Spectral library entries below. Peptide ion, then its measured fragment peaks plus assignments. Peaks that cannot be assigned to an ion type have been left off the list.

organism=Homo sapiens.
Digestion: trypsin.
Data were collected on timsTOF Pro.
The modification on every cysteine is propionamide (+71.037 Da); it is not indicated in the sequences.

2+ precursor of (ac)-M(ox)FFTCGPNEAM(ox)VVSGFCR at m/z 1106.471
337.121 243 b2+
349.168 203 y2+
484.192 364 b3+
553.256 546 y4+
567.225 215 b4-H2O+
585.238 545 b4+
640.287 999 y5+
739.354 553 y6+
741.273 177 b5-H2O+
814.355 163 y14++
838.431 172 y7+
992.500 183 y9-CH4SO+
1011.947 148 y17++
1097.464 108 precursor-H2O++
Estimated confidence: 0.99

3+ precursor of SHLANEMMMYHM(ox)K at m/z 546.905
225.099 105 b2+
294.152 81 y2+
338.185 106 b3+
367.208 139 y3-CH4SO+
409.223 168 b4+
428.215 113 int(LANE)
431.209 290 y3+
448.170 121 int(YHM(ox))
523.263 466 b5+
594.272 232 y4+
624.308 150 a6+
634.292 127 b6-H2O+
652.304 999 b6+
661.318 353 y5-CH4SO+
725.311 326 y5+
783.349 219 b7+
792.352 239 y6-CH4SO+
856.352 429 y6+
923.395 63 y7-CH4SO+
Estimated confidence: 0.99

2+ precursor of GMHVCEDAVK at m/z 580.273
326.129 619 b3+
397.202 154 a4+
425.197 377 b4+
486.236 792 y8++
490.159 230 int(CEDA)
551.754 135 y9++
561.293 156 y5+
599.244 153 b5+
735.334 686 y6+
834.404 999 y7+
843.311 352 b7+
914.345 625 b8+
971.464 301 y8+
1013.420 136 b9+
Estimated confidence: 0.99